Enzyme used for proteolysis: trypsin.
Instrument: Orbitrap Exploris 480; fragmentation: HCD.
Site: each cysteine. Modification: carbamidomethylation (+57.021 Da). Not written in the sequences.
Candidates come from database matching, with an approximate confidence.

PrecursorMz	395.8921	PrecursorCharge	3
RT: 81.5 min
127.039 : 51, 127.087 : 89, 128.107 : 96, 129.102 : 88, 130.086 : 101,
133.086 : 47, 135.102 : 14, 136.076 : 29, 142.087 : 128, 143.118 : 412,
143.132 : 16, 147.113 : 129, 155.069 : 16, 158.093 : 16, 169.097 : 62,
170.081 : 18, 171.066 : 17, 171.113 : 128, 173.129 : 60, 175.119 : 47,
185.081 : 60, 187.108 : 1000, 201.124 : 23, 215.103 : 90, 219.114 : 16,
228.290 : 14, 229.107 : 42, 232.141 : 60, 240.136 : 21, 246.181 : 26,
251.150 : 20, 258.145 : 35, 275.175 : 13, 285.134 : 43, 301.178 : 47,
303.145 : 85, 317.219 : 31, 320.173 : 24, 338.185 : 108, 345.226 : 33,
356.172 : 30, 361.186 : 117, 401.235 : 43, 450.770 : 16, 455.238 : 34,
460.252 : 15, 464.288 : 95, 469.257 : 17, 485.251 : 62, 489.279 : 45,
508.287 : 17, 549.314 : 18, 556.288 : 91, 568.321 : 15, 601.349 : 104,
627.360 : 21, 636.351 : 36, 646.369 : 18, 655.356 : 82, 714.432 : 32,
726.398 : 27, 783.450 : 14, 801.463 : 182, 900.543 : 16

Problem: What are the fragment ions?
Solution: 147.11 y1 +K, 246.18 y2 +V, 317.22 y3 +A, 464.29 y4 +F, 601.35 y5 +H, 301.18 y5 2+, 714.43 y6 +L, 801.46 y7 +S, 401.24 y7 2+, 450.77 y8 2+ +V, 215.10 b2 +DV, 129.10 y1-H2O, 130.09 y1-NH3, 783.45 y7-H2O, 187.11 a2, 258.15 a3, 143.12 internal VA-CO, 171.11 internal VA, 173.13 internal SL-CO, 201.12 internal SL, 219.11 internal FA, 251.15 internal LH, 285.13 internal HF, 320.17 internal SLH-H2O, 338.19 internal SLH, 356.17 internal HFA, 455.24 internal HFAV, 469.26 internal LHFA, 485.25 internal SLHF

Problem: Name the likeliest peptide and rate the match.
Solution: DVAVSLHFAVK (prob. 99%)

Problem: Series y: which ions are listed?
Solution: y1, y2, y3, y4, y5, y6, y7 and y8.

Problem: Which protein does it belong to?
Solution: Estrogen sulfotransferase (733034, Q1HPJ5), residues 171 to 181; number of other genes with the same peptide: 3.

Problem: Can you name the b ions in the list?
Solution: b2.

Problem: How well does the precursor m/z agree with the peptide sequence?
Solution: Computed m/z 395.8924, giving -0.7 ppm error.